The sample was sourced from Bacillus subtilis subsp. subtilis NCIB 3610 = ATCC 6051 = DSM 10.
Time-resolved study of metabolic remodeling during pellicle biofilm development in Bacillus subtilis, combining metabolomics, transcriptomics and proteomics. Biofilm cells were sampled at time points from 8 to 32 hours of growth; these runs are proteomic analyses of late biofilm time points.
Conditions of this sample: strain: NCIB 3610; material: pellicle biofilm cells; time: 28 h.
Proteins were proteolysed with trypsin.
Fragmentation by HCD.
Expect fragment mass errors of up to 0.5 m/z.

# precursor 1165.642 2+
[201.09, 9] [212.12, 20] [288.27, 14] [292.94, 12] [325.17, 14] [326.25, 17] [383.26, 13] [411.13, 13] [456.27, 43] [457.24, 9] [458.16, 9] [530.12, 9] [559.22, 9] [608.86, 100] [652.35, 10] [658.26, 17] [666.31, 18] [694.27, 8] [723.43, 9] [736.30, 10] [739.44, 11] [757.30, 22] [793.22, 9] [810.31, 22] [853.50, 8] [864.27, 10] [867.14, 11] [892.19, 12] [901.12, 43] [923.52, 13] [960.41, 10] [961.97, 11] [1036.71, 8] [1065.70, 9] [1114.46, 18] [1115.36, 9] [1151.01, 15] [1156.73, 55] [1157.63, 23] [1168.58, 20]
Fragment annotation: y4+ = 456.27; y11++ = 608.86; y12++ = 666.31; y16++ = 901.12; y19++ = 1065.70; b2+ = 201.09; b5+ = 530.12; b6+ = 658.26; b7+ = 757.30; b10+ = 1114.46; y6-NH3+ = 652.35; y7-NH3+ = 723.43; y9-NH3+ = 923.52; b4-H2O+ = 383.26; b7-H2O+ = 739.44; b8-NH3+ = 853.50; y2+ or b3+ = 288.27; parent-H2O++ = 1156.73; y4+ M+1 = 457.24; b10+ M+1 = 1115.36
Interpretation: SLSLEQVLEDYIISAGRPALR
Est. probability: 90%
Could also be: none close
Monoisotopic mass: 2329.2642 Da; Observed mass: 2329.269 Da; Order taken from the database: S1-L2, S3-E5, L8-E9, Y11-R17, P18-R21